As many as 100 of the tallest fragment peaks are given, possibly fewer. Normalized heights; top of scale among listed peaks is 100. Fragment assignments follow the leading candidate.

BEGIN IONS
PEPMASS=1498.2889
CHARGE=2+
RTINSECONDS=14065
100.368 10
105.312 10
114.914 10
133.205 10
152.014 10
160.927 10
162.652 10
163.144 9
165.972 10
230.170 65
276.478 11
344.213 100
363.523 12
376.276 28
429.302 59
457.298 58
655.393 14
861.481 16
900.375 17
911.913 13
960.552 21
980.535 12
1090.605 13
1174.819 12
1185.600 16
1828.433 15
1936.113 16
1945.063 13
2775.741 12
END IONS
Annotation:
ion	m/z
y1 +K[TMT6plex]	376.28
y5	861.48
y6 +V	960.55
b1 +[TMT6plex]-N	344.21
b2 +I	457.30
b4 +PT	655.39
b7-NH3	980.54
a2	429.30
cleaved tag	230.17
Likeliest peptide: [TMT6plex]-NIPTVNENLENYYLEVNELEK[TMT6plex] (0.90)
Share of listed intensity explained: 61%
Cleavages seen: 6 of 20
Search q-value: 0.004
From protein: Lumican (LUM, G1SP97)
Protein positions: 268-288

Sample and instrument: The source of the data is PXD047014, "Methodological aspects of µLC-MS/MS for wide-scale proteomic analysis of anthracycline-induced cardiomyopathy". Taxonomy: Oryctolagus cuniculus. Experimental condition: strain: New Zealand White; material: left ventricular myocardium; tmt channels: daunorubicin-treated and saline control, 3 animals each. The proteins were cleaved with trypsin. Precursors were fragmented using HCD; instrument: Q Exactive.